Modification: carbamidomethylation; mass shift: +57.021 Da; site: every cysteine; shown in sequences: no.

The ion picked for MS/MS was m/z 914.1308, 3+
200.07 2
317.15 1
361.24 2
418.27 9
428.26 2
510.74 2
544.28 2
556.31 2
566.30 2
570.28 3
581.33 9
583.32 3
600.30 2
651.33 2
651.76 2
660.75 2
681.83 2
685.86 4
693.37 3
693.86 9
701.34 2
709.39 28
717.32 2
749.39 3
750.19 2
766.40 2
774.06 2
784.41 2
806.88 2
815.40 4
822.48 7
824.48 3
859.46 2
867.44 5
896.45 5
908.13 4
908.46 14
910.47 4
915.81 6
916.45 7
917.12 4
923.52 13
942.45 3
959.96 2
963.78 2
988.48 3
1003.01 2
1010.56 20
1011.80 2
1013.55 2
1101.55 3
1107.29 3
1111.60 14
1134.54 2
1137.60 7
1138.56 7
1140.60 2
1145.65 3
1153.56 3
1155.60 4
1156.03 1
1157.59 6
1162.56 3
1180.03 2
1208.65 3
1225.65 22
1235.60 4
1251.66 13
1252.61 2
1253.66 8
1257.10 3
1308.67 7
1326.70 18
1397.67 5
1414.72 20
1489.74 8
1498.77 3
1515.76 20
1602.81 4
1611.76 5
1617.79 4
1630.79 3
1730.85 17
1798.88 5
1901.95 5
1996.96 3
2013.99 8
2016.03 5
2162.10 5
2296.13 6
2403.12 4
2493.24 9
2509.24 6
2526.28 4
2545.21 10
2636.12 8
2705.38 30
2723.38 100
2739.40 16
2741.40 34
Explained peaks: 361.24 y3, 418.27 y4, 581.33 y5, 709.39 y6, 822.48 y7, 923.52 y8, 1010.56 y9, 1111.60 y10, 556.31 y10^2, 1225.65 y11, 1326.70 y12, 1489.74 y13, 2526.28 y22, 428.26 b4, 896.45 b8, 1137.60 b10, 1251.66 b11, 1414.72 b12, 1515.76 b13, 815.40 b14^2, 1730.85 b15, 959.96 b17^2, 2493.24 b22, 1308.67 y12-18, 2296.13 y20-17, 2509.24 y22-17, 1397.67 b12-17, 749.39 b13-18^2, 806.88 b14-17^2, 2013.99 b18-18, 1153.56 b20-17^2, 908.13 precursor-18^3, 908.46 precursor-17^3
Proposed peptide: LTNVLMHSLQNYTNTSTIQYGLTK
Confidence: 50%
Alternative assignments: LTNVIMHSLQNYTNTSTIQYGLTK, probability 50%
I/L variants: identical fragment masses.
Measured neutral mass: 2739.371 Da

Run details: The sample material stems from Flavobacterium johnsoniae. Outer membrane fractions of Flavobacterium johnsoniae wild type and lolA1 or lolB1 deletion strains grown in rich CYE medium were compared by label-free proteomics. The aim was to see which outer membrane proteins and lipoproteins, especially gliding and Type IX secretion components, depend on LolA1 and LolB1. The protease here was trypsin. Mass spectrometer used: timsTOF Pro.